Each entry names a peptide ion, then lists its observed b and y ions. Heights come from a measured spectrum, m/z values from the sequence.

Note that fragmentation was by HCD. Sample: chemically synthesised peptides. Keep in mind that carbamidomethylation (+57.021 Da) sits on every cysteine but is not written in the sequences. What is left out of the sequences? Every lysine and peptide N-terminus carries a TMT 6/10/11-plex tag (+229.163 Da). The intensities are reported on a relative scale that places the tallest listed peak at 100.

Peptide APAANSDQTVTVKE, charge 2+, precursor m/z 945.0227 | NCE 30
301.207 ... 100 [b_1+]
398.260 ... 4 [b_2+]
469.297 ... 14 [b_3+]
505.318 ... 38 [y_2+]
540.334 ... 16 [b_4+]
604.387 ... 15 [y_3+]
654.377 ... 10 [b_5+]
705.434 ... 31 [y_4+]
741.409 ... 5 [b_6+]
794.923 ... 67 [y_13++]
804.503 ... 10 [y_5+]
856.436 ... 33 [b_7+]
871.496 ... 45 [b_13++]
905.551 ... 11 [y_6+]
984.495 ... 4 [b_8+]
1033.609 ... 25 [y_7+]
1085.542 ... 5 [b_9+]
1148.636 ... 6 [y_8+]
1184.611 ... 7 [b_10+]
1235.668 ... 6 [y_9+]
1285.659 ... 4 [b_11+]
1349.711 ... 5 [y_10+]
1420.748 ... 3 [y_11+]
1588.838 ... 12 [y_13+]

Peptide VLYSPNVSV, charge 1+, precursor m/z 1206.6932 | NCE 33
329.239 ... 56 [b_1+]
442.323 ... 78 [b_2+]
515.282 ... 13 [y_5+]
602.314 ... 3 [y_6+]
605.386 ... 84 [b_3+]
692.418 ... 100 [b_4+]
789.471 ... 2 [b_5+]
878.462 ... 1 [y_8+]
903.514 ... 29 [b_6+]
1002.582 ... 20 [b_7+]
1089.614 ... 9 [b_8+]

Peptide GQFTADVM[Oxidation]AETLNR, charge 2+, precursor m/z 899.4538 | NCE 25
415.250 ... 25 [b_2+]
503.294 ... 25 [y_4+]
849.430 ... 100 [b_6+]
949.477 ... 75 [y_8+]

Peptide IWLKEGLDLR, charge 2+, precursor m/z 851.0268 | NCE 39
175.119 ... 18 [y_1+]
288.203 ... 100 [y_2+]
343.254 ... 22 [b_1+]
403.230 ... 2 [y_3+]
529.334 ... 10 [b_2+]
530.322 ... 2 [y_7++]
564.863 ... 2 [b_5++]
573.336 ... 10 [y_5+]
586.864 ... 2 [y_8++]
593.373 ... 1 [b_6++]
642.418 ... 6 [b_3+]
649.915 ... 1 [b_7++]
679.903 ... 3 [y_9++]
702.378 ... 2 [y_6+]
707.429 ... 9 [b_8++]
763.971 ... 2 [b_9++]
999.676 ... 3 [b_4+]
1059.636 ... 3 [y_7+]
1128.718 ... 2 [b_5+]
1172.720 ... 2 [y_8+]
1185.740 ... 2 [b_6+]
1358.799 ... 5 [y_9+]
1413.851 ... 12 [b_8+]
1526.935 ... 3 [b_9+]

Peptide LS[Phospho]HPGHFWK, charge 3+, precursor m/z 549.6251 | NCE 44
343.254 ... 29 [b_1+]
376.276 ... 80 [y_1+]
401.197 ... 2 [b_5++]
423.745 ... 10 [y_4++]
452.256 ... 3 [y_5++]
469.726 ... 2 [b_6++]
500.782 ... 6 [y_6++]
510.253 ... 2 [b_2+]
562.355 ... 100 [y_2+]
647.312 ... 2 [b_3+]
709.423 ... 62 [y_3+]
801.386 ... 2 [b_5+]
846.482 ... 5 [y_4+]
903.504 ... 5 [y_5+]
1000.557 ... 4 [y_6+]

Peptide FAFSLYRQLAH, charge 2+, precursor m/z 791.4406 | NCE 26
156.077 ... 74 [y_1+]
227.114 ... 22 [y_2+]
340.198 ... 4 [y_3+]
377.239 ... 28 [b_1+]
448.276 ... 20 [b_2+]
468.257 ... 6 [y_4+]
557.816 ... 7 [b_7++]
595.344 ... 16 [b_3+]
621.845 ... 5 [b_8++]
624.358 ... 6 [y_5+]
678.387 ... 20 [b_9++]
682.376 ... 5 [b_4+]
713.906 ... 100 [b_10++]
787.421 ... 9 [y_6+]
795.460 ... 10 [b_5+]
900.505 ... 4 [y_7+]
958.524 ... 6 [b_6+]
987.537 ... 14 [y_8+]
1114.625 ... 5 [b_7+]
1134.605 ... 14 [y_9+]
1205.643 ... 21 [y_10+]
1355.767 ... 8 [b_9+]
1426.804 ... 42 [b_10+]

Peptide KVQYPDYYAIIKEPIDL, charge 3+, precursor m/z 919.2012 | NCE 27
457.266 ... 30 [y_4+]
489.313 ... 30 [b_4++]
595.353 ... 70 [b_6++]
676.884 ... 30 [b_7++]
758.416 ... 60 [b_8++]
793.935 ... 100 [b_9++]
850.477 ... 80 [b_10++]
907.019 ... 30 [b_11++]
943.566 ... 40 [y_6+]
1056.650 ... 40 [y_7+]
1085.648 ... 20 [b_12++]
1150.169 ... 40 [b_13++]
1169.734 ... 20 [y_8+]
1240.771 ... 20 [y_9+]

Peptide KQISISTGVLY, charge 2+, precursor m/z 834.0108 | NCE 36
182.081 ... 4 [y_1+]
295.165 ... 6 [y_2+]
514.847 ... 20 [b_5++]
558.363 ... 29 [b_6++]
587.428 ... 6 [b_1+]
608.887 ... 22 [b_7++]
637.398 ... 100 [b_8++]
686.932 ... 24 [b_9++]
715.487 ... 8 [b_2+]
743.474 ... 6 [b_10++]
828.571 ... 6 [b_3+]
915.603 ... 13 [b_4+]
1028.687 ... 8 [b_5+]
1115.719 ... 6 [b_6+]
1216.767 ... 3 [b_7+]
1273.788 ... 16 [b_8+]
1372.856 ... 5 [b_9+]

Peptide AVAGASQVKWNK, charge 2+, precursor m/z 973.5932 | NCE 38
301.207 ... 100 [b_1+]
376.276 ... 77 [y_1+]
400.276 ... 85 [b_2+]
471.313 ... 82 [b_3+]
490.319 ... 32 [y_2+]
528.334 ... 47 [b_4+]
635.898 ... 53 [b_9++]
686.403 ... 29 [b_6+]
814.462 ... 45 [b_7+]
913.530 ... 35 [b_8+]
1033.656 ... 46 [y_4+]
1475.873 ... 36 [y_9+]
1546.911 ... 34 [y_10+]